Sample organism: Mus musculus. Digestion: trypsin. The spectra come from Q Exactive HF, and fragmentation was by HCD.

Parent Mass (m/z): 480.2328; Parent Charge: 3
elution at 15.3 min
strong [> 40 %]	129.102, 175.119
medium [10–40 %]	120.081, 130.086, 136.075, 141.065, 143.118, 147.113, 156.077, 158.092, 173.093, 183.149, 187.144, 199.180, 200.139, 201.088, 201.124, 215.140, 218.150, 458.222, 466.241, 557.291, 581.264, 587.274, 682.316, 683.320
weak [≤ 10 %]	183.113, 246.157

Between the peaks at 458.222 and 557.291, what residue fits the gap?
Difference 99.069, in line with valine (V) (residue mass 99.068).

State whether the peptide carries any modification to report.
Modifications to report: none.

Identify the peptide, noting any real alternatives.
1) KEEAVAETDQYR (99%)

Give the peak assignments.
136.08: imm. Y
158.09: y1-NH3
175.12: y1
458.22: b4
466.24: y3
557.29: b5
581.26: y4
682.32: y5